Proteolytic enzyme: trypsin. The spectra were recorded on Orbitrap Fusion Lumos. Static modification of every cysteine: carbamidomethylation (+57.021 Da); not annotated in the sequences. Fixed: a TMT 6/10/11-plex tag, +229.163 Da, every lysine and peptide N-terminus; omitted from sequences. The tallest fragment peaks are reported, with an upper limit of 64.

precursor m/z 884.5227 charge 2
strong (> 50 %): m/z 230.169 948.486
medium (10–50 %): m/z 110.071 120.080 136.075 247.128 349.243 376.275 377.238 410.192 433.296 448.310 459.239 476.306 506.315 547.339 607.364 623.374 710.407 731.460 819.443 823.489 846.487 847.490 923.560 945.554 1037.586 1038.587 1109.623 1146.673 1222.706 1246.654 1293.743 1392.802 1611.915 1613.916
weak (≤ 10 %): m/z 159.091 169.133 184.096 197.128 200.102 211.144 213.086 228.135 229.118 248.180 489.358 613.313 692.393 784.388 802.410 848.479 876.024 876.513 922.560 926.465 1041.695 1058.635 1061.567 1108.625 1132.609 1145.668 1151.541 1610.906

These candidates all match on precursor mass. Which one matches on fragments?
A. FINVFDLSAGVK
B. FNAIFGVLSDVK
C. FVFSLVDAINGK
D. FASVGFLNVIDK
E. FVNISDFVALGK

C: FVFSLVDAINGK.

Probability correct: 99%
Annotated peaks: whole tag = 230.169, b1 = 377.238, F immonium = 120.080, y1 = 376.275, b2 = 476.306, y3 = 547.339, b7 isotope = 1038.587, y5 = 731.460, y2 = 433.296, b7 = 1037.586, b4 = 710.407, a1 = 349.243, b3 = 623.374, y6 = 846.487, b5 = 823.489, a2 = 448.310, y7 = 945.554, y8 = 1058.635, y9 = 1145.668, b4-H2O = 692.393, b8 = 1108.625, b6 = 922.560